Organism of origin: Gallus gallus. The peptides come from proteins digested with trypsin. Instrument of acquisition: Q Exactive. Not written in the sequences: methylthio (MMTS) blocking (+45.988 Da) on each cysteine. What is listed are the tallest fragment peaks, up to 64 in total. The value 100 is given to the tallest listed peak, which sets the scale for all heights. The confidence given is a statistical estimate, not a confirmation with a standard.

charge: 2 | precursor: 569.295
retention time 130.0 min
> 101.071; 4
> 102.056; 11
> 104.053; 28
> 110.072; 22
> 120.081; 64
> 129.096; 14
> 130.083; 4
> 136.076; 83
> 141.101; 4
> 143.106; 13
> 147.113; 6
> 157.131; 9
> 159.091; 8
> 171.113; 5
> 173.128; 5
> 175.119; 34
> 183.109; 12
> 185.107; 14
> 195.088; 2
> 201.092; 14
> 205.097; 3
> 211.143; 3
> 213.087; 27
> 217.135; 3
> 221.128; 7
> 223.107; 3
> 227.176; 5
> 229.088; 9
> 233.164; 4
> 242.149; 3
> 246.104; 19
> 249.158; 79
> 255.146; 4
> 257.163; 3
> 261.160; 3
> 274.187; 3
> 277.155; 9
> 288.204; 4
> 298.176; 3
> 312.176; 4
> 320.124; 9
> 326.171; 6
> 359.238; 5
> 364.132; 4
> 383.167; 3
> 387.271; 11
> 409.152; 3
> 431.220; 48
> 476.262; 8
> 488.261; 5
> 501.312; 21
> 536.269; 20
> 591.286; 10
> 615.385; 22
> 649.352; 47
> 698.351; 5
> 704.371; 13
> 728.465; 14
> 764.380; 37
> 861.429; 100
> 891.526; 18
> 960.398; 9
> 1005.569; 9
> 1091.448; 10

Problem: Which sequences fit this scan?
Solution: YIPDICVIR
Chance of being right: 99%

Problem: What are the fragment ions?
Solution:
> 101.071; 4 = n/a
> 102.056; 11 = n/a
> 104.053; 28 = n/a
> 110.072; 22 = n/a
> 120.081; 64 = n/a
> 129.096; 14 = n/a
> 130.083; 4 = n/a
> 136.076; 83 = imm. Y
> 141.101; 4 = n/a
> 143.106; 13 = n/a
> 147.113; 6 = n/a
> 157.131; 9 = n/a
> 159.091; 8 = n/a
> 171.113; 5 = n/a
> 173.128; 5 = n/a
> 175.119; 34 = y1
> 183.109; 12 = n/a
> 185.107; 14 = n/a
> 195.088; 2 = n/a
> 201.092; 14 = n/a
> 205.097; 3 = n/a
> 211.143; 3 = internal IP
> 213.087; 27 = internal PD
> 217.135; 3 = n/a
> 221.128; 7 = n/a
> 223.107; 3 = n/a
> 227.176; 5 = n/a
> 229.088; 9 = n/a
> 233.164; 4 = n/a
> 242.149; 3 = n/a
> 246.104; 19 = n/a
> 249.158; 79 = a2
> 255.146; 4 = n/a
> 257.163; 3 = n/a
> 261.160; 3 = n/a
> 274.187; 3 = n/a
> 277.155; 9 = b2
> 288.204; 4 = y2
> 298.176; 3 = n/a
> 312.176; 4 = n/a
> 320.124; 9 = n/a
> 326.171; 6 = internal IPD
> 359.238; 5 = n/a
> 364.132; 4 = n/a
> 383.167; 3 = n/a
> 387.271; 11 = y3
> 409.152; 3 = n/a
> 431.220; 48 = y7++
> 476.262; 8 = n/a
> 488.261; 5 = n/a
> 501.312; 21 = n/a
> 536.269; 20 = y4
> 591.286; 10 = n/a
> 615.385; 22 = n/a
> 649.352; 47 = y5
> 698.351; 5 = n/a
> 704.371; 13 = n/a
> 728.465; 14 = n/a
> 764.380; 37 = y6
> 861.429; 100 = y7
> 891.526; 18 = n/a
> 960.398; 9 = n/a
> 1005.569; 9 = n/a
> 1091.448; 10 = n/a

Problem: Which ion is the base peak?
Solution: m/z 861.429 represents y7, namely the last 7 residues (PDICVIR), charge 1+.

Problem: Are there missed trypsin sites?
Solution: Zero missed sites.

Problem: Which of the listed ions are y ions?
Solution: y1, y2, y3, y4, y5, y6 and y7.

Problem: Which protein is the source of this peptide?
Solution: ubiquitinyl hydrolase 1 (USP9, E1BWJ5), residues 1232 to 1240; number of other genes with the same peptide: 1.